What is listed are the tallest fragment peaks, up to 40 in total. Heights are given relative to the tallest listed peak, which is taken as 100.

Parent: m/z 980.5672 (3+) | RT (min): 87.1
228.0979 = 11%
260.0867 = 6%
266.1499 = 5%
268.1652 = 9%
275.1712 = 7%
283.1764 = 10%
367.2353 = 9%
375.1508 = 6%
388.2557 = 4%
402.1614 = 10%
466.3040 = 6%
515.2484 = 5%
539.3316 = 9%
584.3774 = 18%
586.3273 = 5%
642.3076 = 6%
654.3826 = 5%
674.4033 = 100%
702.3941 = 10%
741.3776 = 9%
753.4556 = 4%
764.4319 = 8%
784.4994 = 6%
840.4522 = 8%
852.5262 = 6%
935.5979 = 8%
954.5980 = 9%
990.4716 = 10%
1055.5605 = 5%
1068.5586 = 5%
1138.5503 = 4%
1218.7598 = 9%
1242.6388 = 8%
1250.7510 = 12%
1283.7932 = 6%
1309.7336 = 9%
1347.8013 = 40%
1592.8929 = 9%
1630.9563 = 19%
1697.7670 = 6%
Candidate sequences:
1. SSAEPVAVVVEKLPSVPPAQGLSIPVIGAK - 0.90
Modified residues: none; Elemental formula: C134H227N33O40; Calculated mass: 2938.6743 Da; Matched intensity: 69%; Bonds covered: 13 of 29; Protein's organism: Mus musculus; Observed mass: 2938.680 Da
Peak annotations: 674.4033 y14 2+, 1347.8013 y14, 1630.9563 y17, 584.3774 y6, 1250.7510 y13, 228.0979 b3-H2O, 1309.7336 b13, 741.3776 b8, 268.1652 int(PVA), 954.5980 y10, 367.2353 int(PVAV), 1592.8929 b16, 840.4522 b9, 275.1712 y3, 642.3076 b7, 466.3040 int(PVAVV), 784.4994 y8, 375.1508 b4, 1068.5586 b11, 266.1499 int(PPA), 388.2557 y4

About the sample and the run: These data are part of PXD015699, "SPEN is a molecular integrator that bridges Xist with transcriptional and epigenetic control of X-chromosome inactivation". Biological source: Mus musculus. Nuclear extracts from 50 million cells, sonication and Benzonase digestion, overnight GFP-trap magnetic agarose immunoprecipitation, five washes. The digesting enzyme was trypsin. The fragmentation method was HCD, and the measurements were made on Q Exactive HF-X.